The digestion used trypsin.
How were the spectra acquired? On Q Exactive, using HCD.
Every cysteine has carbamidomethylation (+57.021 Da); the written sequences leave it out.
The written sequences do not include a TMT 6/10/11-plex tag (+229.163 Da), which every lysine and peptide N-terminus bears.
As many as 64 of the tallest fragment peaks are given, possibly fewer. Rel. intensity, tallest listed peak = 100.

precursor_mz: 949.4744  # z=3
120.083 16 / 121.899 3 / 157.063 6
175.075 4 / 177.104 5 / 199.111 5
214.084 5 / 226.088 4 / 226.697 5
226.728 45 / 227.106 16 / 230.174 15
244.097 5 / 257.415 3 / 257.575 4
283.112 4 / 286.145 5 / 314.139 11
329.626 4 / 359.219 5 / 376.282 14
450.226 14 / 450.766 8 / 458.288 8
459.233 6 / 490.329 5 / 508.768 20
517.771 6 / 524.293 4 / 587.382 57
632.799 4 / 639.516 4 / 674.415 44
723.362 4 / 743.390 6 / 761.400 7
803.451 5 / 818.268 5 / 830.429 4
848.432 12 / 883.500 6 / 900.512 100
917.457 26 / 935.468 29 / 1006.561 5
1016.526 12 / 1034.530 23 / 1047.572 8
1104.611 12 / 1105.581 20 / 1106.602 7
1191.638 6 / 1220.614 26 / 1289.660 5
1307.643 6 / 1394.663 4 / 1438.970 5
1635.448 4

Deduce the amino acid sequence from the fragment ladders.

Precursor m/z 949.4744 at 3+ works out to 2845.401 Da neutral mass.

y ladder (C-terminus first), start = water + proton (19.018):
y1 376.282: +357.264 = K(+229.16)
y2 490.329: +114.047 = N
y3 587.382: +97.053 = P
y4 674.415: +87.033 = S
y5 803.451: +129.036 = E
y6 900.512: +97.061 = P
y7 1047.572: +147.060 = F
y8 1104.611: +57.039 = G
y9 1191.638: +87.027 = S
Last y ion to whole peptide (MH+): 1654.77 = an open gap

From the N-terminus, the b series, with one proton (1.007) as its origin:
b1 359.219: +358.212 = E with the terminal +229.16
b2 458.288: +99.069 = V
b ion 761.400: +303.112 = an open gap
b ion 848.432: +87.032 = S
b ion 935.468: +87.036 = S
b ion 1034.530: +99.062 = V
b ion 1105.581: +71.051 = A
b ion 1220.614: +115.033 = D
b ion 1307.643: +87.029 = S
b ion 1394.663: +87.020 = S

Given the precursor mass, the b ion at 1394.663 and the y ion at 1191.638 break bonds that are 261.11 apart: a gap that fits F + N (order open)

These singly charged ions give only part of the sequence: EV<303.112>SSVADSS<261.11>SGFPESPNK.

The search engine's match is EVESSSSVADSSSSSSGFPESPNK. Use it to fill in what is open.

The gap of 303.112 is ESS, calculated 303.107.
The gap of 261.11 is SSS, calculated 261.096.
Peptide mass: 2845.351 Da (calculated).

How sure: 99%
Peak labels:
ion	m/z
y1	376.28
y2	490.33
y3	587.38
y4	674.42
y5	803.45
y6	900.51
y6^2+	450.77
y7	1047.57
y7^2+	524.29
y8	1104.61
y9	1191.64
b1	359.22
b2	458.29
b5	761.40
b6	848.43
b7	935.47
b8	1034.53
b9	1105.58
b10	1220.61
b11	1307.64
b12	1394.66
y6-NH3	883.50
b5-H2O	743.39
b6-H2O	830.43
b7-H2O	917.46
b8-H2O	1016.53
int. SS-H2O	157.06
int. SS	175.08
int. PE-CO	199.11
int. PE	227.11
int. VAD	286.15
int. PES	314.14
immonium F	120.08
whole tag	230.17
b9 iso1	1106.60